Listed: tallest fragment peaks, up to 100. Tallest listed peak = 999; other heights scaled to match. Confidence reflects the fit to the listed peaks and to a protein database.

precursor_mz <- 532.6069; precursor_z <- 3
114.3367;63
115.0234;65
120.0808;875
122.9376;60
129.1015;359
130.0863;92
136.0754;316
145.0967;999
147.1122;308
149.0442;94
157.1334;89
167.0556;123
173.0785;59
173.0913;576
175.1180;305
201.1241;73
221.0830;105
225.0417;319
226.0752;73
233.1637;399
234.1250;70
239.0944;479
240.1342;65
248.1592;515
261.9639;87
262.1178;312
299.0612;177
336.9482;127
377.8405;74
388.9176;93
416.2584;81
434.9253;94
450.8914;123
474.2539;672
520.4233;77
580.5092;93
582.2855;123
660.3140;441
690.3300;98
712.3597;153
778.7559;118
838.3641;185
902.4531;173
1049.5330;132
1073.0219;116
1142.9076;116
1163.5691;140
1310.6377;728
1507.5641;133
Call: TAIFNFNKGEPETK - firm, 99%
Precursor mass error: -0.2 ppm | Bonds covered: 8 of 13 | Measured neutral mass: 1594.799 Da | Residues the ladder does not order: T1-A2, N5-F6, N7-K8, G9-E10, P11-E12
Ion assignments:
145.0967: a2
120.0808: F immonium
1310.6377: y11
474.2539: y4
173.0913: b2
248.1592: y2
660.3140: y6
129.1015: y1-H2O
262.1178: internal-FN
147.1122: y1
902.4531: y8
712.3597: y12^2
1163.5691: y10
582.2855: y10^2
130.0863: y1-NH3
234.1250: internal-FN-CO

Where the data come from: Material from Paramecium tetraurelia was analysed. The study asks how the Paramecium PiggyMac (Pgm) domesticated transposase and its PgmL partners are targeted during programmed DNA elimination. Proximity labelling proteomes of Pgm and PgmL4a revealed condensin I subunits, and immunoprecipitations of a developmental condensin tested its physical links to the cleavage machinery. enzyme=trypsin. The mass spectrometer used for acquisition was timsTOF Pro 2.